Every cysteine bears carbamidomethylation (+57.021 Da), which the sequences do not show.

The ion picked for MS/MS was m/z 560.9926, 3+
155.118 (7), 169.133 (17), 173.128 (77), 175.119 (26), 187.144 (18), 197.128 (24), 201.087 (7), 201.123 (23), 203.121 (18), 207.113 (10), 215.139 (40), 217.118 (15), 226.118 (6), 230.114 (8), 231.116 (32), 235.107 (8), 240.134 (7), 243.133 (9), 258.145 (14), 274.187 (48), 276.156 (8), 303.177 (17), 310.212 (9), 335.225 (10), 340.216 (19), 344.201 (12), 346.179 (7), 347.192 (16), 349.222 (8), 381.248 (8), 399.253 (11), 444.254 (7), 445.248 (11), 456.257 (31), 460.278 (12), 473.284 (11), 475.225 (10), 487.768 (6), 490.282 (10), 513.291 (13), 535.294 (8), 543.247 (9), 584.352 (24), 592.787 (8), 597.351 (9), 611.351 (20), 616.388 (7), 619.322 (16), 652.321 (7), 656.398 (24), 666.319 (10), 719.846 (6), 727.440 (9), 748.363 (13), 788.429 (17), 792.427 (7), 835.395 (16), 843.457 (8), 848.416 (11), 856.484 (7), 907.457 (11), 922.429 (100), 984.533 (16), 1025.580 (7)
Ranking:
1. RIADKLGAEAPVIAEK (prob. 0.99)
Modified residues: none
Chemical formula: C74H129N21O23
Calculated monoisotopic mass: 1679.9570 Da
Share of listed intensity explained: 24%
Protein: DNA polymerase I (polA, Q5LLS7)
Residues: 290-305
Organism: Ruegeria pomeroyi
Precursor neutral mass: 1679.956 Da
Stretches of unproven order: R1-D4, G7-A8, P11-V12, E15-K16
Assignments:
155.118 7 none
169.133 17 none
173.128 77 none
175.119 26 none
187.144 18 none
197.128 24 none
201.087 7 none
201.123 23 none
203.121 18 none
207.113 10 none
215.139 40 none
217.118 15 none
226.118 6 none
230.114 8 none
231.116 32 none
235.107 8 none
240.134 7 none
243.133 9 none
258.145 14 y2-H2O
274.187 48 none
276.156 8 y2
303.177 17 none
310.212 9 internal-PVI
335.225 10 none
340.216 19 b6-H2O²⁺
344.201 12 none
346.179 7 none
347.192 16 y3
349.222 8 b6²⁺
381.248 8 internal-APVI
399.253 11 none
444.254 7 none
445.248 11 none
456.257 31 b4
460.278 12 y4
473.284 11 none
475.225 10 none
487.768 6 none
490.282 10 none
513.291 13 b10²⁺
535.294 8 none
543.247 9 none
584.352 24 b5
592.787 8 none
597.351 9 none
611.351 20 b12²⁺
616.388 7 none
619.322 16 none
652.321 7 none
656.398 24 y6
666.319 10 none
719.846 6 none
727.440 9 y7
748.363 13 none
788.429 17 none
792.427 7 none
835.395 16 none
843.457 8 none
848.416 11 none
856.484 7 y8
907.457 11 none
922.429 100 none
984.533 16 y10
1025.580 7 b10

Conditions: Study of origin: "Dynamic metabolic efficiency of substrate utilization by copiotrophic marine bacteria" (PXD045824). The study covers Alteromonas macleodii and Ruegeria pomeroyi DSS-3. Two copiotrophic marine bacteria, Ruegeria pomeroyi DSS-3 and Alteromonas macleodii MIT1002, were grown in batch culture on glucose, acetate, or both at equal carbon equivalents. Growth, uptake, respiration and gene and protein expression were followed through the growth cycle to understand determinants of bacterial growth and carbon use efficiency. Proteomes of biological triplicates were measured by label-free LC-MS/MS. Recorded for this sample: strain: DSS-3; material: cells; medium: glucose + acetate. The proteins underwent trypsin digestion. Measured on Orbitrap Fusion.